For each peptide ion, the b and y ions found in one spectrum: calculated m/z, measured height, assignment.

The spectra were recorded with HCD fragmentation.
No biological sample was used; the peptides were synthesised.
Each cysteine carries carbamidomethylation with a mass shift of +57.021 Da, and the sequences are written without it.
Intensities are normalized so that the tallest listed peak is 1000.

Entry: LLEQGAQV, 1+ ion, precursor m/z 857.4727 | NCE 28
227.175 [620] = b2
246.145 [440] = y2
317.182 [100] = y3
356.218 [340] = b3
374.203 [160] = y4
484.277 [760] = b4
502.262 [800] = y5
541.298 [420] = b5
612.335 [1000] = b6
631.305 [390] = y6
740.394 [570] = b7

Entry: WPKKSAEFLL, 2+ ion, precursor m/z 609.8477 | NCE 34
132.102 [716] = y1
245.186 [827] = y2
284.139 [173] = b2
487.758 [420] = b8(2+)
516.808 [420] = y9(2+)
544.300 [654] = b9(2+)
698.398 [198] = b6
827.441 [629] = b7
935.556 [247] = y8
974.509 [1000] = b8
1032.609 [432] = y9
1087.594 [346] = b9

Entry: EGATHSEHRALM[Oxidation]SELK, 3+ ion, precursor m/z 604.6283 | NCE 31
147.113 [653] = y1
187.071 [102] = b2
258.108 [61] = b3
260.197 [1000] = y2
496.215 [82] = b5
550.798 [714] = y9(2+)
658.835 [694] = y11(2+)
712.290 [286] = b7
727.364 [755] = y12(2+)
776.844 [898] = b14(2+)
777.888 [449] = y13(2+)
813.407 [102] = y14(2+)
833.386 [286] = b15(2+)
841.918 [102] = y15(2+)

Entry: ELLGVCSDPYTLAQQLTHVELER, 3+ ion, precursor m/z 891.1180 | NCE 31
175.119 [90] = y1
243.134 [340] = b2
304.162 [30] = y2
413.239 [30] = b4
417.246 [40] = y3
512.308 [30] = b5
546.288 [150] = y4
645.357 [110] = y5
662.354 [70] = y11(2+)
718.896 [90] = y12(2+)
769.420 [140] = y13(2+)
782.416 [170] = y6
883.463 [260] = y7
899.478 [1000] = y15(2+)
956.992 [190] = y16(2+)
996.547 [150] = y8
1000.508 [190] = y17(2+)
1080.523 [460] = y18(2+)
1124.606 [210] = y9
1130.057 [100] = y19(2+)
1158.568 [340] = y20(2+)
1215.110 [70] = y21(2+)
1252.664 [190] = y10
1323.702 [290] = y11
1436.786 [110] = y12
1537.833 [90] = y13
1797.949 [30] = y15

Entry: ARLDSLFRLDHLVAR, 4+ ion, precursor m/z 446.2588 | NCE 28
175.119 [140] = y1
228.146 [20] = b2
229.658 [290] = y4(2+)
246.156 [400] = y2
298.187 [200] = y5(2+)
345.224 [1000] = y3
376.221 [10] = y9(3+)
442.242 [280] = b11(3+)
442.926 [130] = y11(3+)
456.257 [80] = b4
458.309 [160] = y4
480.275 [10] = b8(2+)
543.289 [20] = b5
563.828 [20] = y9(2+)
594.330 [240] = b10(2+)
662.860 [210] = b11(2+)

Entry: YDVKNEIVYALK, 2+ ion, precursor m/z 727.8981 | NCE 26
147.113 [150] = y1
260.197 [130] = y2
279.098 [240] = b2
331.234 [100] = y3
378.166 [100] = b3
431.719 [10] = b7(2+)
481.253 [30] = b8(2+)
494.297 [170] = y4
506.261 [40] = b4
539.319 [290] = y9(2+)
562.785 [70] = b9(2+)
588.853 [1000] = y10(2+)
593.366 [100] = y5
598.303 [60] = b10(2+)
620.304 [50] = b5
646.366 [160] = y11(2+)
706.450 [90] = y6
749.346 [50] = b6
835.492 [130] = y7
862.430 [60] = b7
949.535 [610] = y8
961.499 [150] = b8
1077.630 [220] = y9
1124.562 [70] = b9
1176.699 [60] = y10
1195.599 [130] = b10
1308.683 [80] = b11

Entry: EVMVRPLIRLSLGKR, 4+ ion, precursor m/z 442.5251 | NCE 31
175.119 [70] = y1
229.118 [10] = b2
360.235 [30] = y3
384.924 [10] = y10(3+)
436.958 [230] = y11(3+)
469.981 [450] = y12(3+)
471.814 [20] = y8(2+)
473.319 [20] = y4
513.661 [1000] = y13(3+)
528.356 [20] = y9(2+)
546.684 [80] = y14(3+)
576.882 [120] = y10(2+)

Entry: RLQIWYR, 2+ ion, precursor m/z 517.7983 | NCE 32
175.119 [1000] = y1
270.192 [40] = b2
338.182 [90] = y2
349.211 [50] = b5(2+)
398.251 [180] = b3
511.335 [600] = b4
524.262 [160] = y3
637.346 [190] = y4
697.414 [750] = b5
765.404 [380] = y5
860.478 [530] = b6
878.488 [600] = y6

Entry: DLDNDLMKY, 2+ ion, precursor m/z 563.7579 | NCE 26
182.081 [270] = y1
229.118 [390] = b2
310.176 [470] = y2
344.145 [110] = b3
392.189 [20] = y6(2+)
441.217 [160] = y3
458.188 [120] = b4
506.244 [50] = y8(2+)
554.301 [90] = y4
573.215 [100] = b5
686.299 [120] = b6
783.371 [210] = y6
817.340 [100] = b7
898.398 [1000] = y7
945.435 [20] = b8

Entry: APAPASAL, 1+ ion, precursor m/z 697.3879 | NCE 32
132.102 [20] = y1
169.097 [310] = b2
203.139 [30] = y2
240.134 [200] = b3
290.171 [90] = y3
337.187 [160] = b4
361.208 [30] = y4
408.224 [130] = b5
458.261 [1000] = y5
495.256 [90] = b6
529.298 [90] = y6
566.293 [110] = b7
626.351 [80] = y7

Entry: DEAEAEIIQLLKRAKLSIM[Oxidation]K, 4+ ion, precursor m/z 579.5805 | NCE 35
147.113 [220] = y1
245.077 [1000] = b2
294.148 [90] = y2
316.114 [180] = b3
407.232 [20] = y3
445.157 [40] = b4
481.794 [40] = y8(2+)
482.306 [40] = y12(3+)
494.264 [40] = y4
520.001 [80] = y13(3+)
545.842 [50] = y9(2+)
557.695 [140] = y14(3+)
600.709 [120] = y15(3+)
602.384 [90] = y10(2+)
607.348 [40] = y5
624.389 [380] = y16(3+)
645.236 [20] = b6
658.926 [120] = y11(2+)
667.403 [170] = y17(3+)
691.082 [340] = y18(3+)
722.955 [250] = y12(2+)
755.417 [40] = b13(2+)
779.497 [360] = y13(2+)
836.039 [200] = y14(2+)
900.561 [120] = y15(2+)
936.079 [210] = y16(2+)

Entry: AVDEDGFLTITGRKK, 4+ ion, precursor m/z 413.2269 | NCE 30
147.113 [170] = y1
171.113 [160] = b2
197.131 [60] = y5(3+)
275.208 [30] = y2
286.140 [90] = b3
295.193 [170] = y5(2+)
306.203 [30] = y8(3+)
351.735 [280] = y6(2+)
402.259 [800] = y7(2+)
415.182 [50] = b4
458.801 [620] = y8(2+)
488.330 [220] = y4
530.209 [30] = b5
532.335 [80] = y9(2+)
560.846 [130] = y10(2+)
587.231 [100] = b6
589.378 [1000] = y5
618.359 [170] = y11(2+)
702.462 [270] = y6
734.299 [30] = b7
740.394 [30] = y13(2+)
803.510 [240] = y7
916.594 [30] = y8